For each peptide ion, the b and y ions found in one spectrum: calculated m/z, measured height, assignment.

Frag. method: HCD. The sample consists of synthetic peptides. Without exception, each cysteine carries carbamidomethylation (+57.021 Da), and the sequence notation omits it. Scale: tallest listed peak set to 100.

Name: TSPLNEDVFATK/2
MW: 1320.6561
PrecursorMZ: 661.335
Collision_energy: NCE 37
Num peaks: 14
147.113 24 y1
189.087 21 b2
248.160 42 y2
286.140 2 b3
319.198 41 y3
466.266 58 y4
565.334 33 y5
567.295 25 y10^2+
610.812 1 y11^2+
680.361 26 y6
809.404 24 y7
923.447 100 y8
1036.531 46 y9
1133.584 16 y10

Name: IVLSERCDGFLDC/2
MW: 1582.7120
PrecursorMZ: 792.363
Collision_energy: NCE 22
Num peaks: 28
179.048 62 y1
213.160 45 b2
294.075 100 y2
326.244 13 b3
407.159 39 y3
413.276 3 b4
542.318 1 b5
554.228 6 y4
589.287 15 b10^2+
611.249 6 y5
629.745 2 y10^2+
645.829 9 b11^2+
686.287 35 y11^2+
698.420 6 b6
703.343 39 b12^2+
726.276 2 y6
735.821 5 y12^2+
858.450 5 b7
886.307 3 y7
973.477 11 b8
1030.499 10 b9
1042.408 6 y8
1171.451 5 y9
1177.567 43 b10
1258.483 23 y10
1290.651 59 b11
1371.567 22 y11
1405.678 25 b12

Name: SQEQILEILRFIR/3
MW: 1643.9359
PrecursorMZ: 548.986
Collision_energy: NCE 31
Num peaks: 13
175.119 5 y1
216.098 22 b2
345.140 4 b3
352.732 1 y5^2+
409.274 5 y6^2+
435.271 1 y3
473.199 1 b4
473.795 6 y7^2+
530.337 23 y8^2+
586.879 28 y9^2+
650.909 33 y10^2+
715.430 100 y11^2+
779.459 2 y12^2+

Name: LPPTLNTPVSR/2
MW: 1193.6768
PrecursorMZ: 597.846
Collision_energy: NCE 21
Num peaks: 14
211.144 35 b2
308.197 1 b3
409.245 2 b4
458.272 3 y4
492.777 32 y9^2+
522.329 5 b5
541.304 100 y10^2+
559.320 3 y5
636.372 2 b6
673.363 7 y6
737.419 2 b7
786.447 2 y7
887.495 3 y8
984.547 67 y9

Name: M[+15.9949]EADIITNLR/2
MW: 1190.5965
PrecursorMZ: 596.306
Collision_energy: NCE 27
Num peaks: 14
175.119 14 y1
277.085 66 b2
288.203 7 y2
348.122 38 b3
402.246 14 y3
463.149 41 b4
503.294 68 y4
576.233 19 b5
616.378 100 y5
689.317 6 b6
729.462 37 y6
844.489 85 y7
915.526 94 y8
1044.568 16 y9

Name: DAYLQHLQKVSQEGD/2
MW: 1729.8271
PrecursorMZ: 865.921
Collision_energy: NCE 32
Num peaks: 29
134.045 15 y1
187.071 14 b2
191.066 15 y2
320.109 16 y3
350.135 100 b3
448.167 10 y4
463.219 26 b4
535.199 18 y5
570.786 13 y10^2+
591.277 8 b5
598.825 6 b10^2+
634.268 7 y6
642.341 5 b11^2+
691.357 8 y12^2+
706.370 8 b12^2+
728.336 35 b6
762.363 24 y7
770.891 7 b13^2+
772.889 7 y13^2+
799.402 5 b14^2+
808.407 8 y14^2+
841.420 32 b7
890.421 11 y8
969.479 43 b8
1003.505 18 y9
1097.574 17 b9
1140.564 24 y10
1196.642 7 b10
1283.674 6 b11

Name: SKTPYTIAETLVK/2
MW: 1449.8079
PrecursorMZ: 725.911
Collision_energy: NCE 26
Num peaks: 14
147.113 7 y1
216.134 58 b2
246.181 4 y2
317.182 47 b3
460.313 5 y4
567.824 16 y10^2+
618.348 23 y11^2+
660.393 5 y6
682.395 7 y12^2+
773.477 6 y7
874.524 8 y8
1037.588 5 y9
1134.641 100 y10
1235.688 42 y11

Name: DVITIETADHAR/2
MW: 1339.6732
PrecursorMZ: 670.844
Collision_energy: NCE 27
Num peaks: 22
175.119 3 y1
215.103 51 b2
246.156 5 y2
328.187 27 b3
383.215 16 y3
400.188 3 y7^2+
429.234 36 b4
456.730 10 y8^2+
498.242 16 y4
507.254 42 y9^2+
542.318 3 b5
563.796 65 y10^2+
569.279 18 y5
613.330 4 y11^2+
670.327 50 y6
772.409 1 b7
799.369 100 y7
912.453 53 y8
1013.501 91 y9
1095.532 1 b10
1126.585 15 y10
1166.569 2 b11